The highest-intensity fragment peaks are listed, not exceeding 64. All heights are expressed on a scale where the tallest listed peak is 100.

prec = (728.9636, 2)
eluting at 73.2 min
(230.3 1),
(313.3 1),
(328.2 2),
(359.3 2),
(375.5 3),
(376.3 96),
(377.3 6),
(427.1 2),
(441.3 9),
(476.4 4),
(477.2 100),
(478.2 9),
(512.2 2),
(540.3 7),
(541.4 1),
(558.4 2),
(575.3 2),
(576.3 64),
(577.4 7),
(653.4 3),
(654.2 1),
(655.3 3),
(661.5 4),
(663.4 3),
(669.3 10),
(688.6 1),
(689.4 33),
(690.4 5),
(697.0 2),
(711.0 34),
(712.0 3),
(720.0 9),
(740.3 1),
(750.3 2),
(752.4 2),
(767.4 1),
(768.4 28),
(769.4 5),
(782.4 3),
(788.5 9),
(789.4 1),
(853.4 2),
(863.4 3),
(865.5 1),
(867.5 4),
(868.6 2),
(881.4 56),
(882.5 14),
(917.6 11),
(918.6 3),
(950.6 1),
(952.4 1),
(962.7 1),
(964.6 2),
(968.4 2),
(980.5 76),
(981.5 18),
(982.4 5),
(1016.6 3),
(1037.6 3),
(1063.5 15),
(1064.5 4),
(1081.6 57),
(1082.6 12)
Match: VLDLVEVLVTK[TMT6plex] (very high)
Chemical formula: C65[13C]4H122N13[15N]O19 | Precursor mass error: +0.8 ppm | Backbone bonds with an ion: 7 of 10 | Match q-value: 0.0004 | Measured neutral mass: 1455.913 Da | Order not shown by the fragments: V1-L4
Interpreted peaks: y1 = 376.3, y2 = 477.2, y3 = 576.3, y4 = 689.4, y5 = 788.5, y6 = 917.6, y7 = 1016.6, b4 = 441.3, b5 = 540.3, b6 = 669.3, b7 = 768.4, b8 = 881.4, b9 = 980.5, b10 = 1081.6, y1-NH3 = 359.3, y3-H2O = 558.4, b8-H2O = 863.4, b10-H2O = 1063.5, a5 = 512.2, p-H2O++ = 720.0, y1 isotope = 377.3, y2 isotope = 478.2, b5 isotope = 541.4, y3 isotope = 577.4, y4 isotope = 690.4, b7 isotope = 769.4, y5 isotope = 789.4, b8 isotope = 882.5, y6 isotope = 918.6, b9 isotope = 981.5, b10-H2O isotope = 1064.5, b10 isotope = 1082.6

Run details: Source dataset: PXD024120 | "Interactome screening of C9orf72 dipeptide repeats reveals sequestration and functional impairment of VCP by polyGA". Sample species: Homo sapiens. Recorded for this sample: strain: HEK293T; material: cells; extract: streptavidin pull-down of biotinylated proteins; mixed conditions: BioID2 alone, BioID2-polyGP, -polyGA, -polyPA, -polyGR, -polyPR, pools. Proteolytic enzyme: trypsin. MS/MS on Orbitrap Fusion Lumos, fragmentation by CID. Fragments were measured at unit resolution, so match them within 0.5 m/z.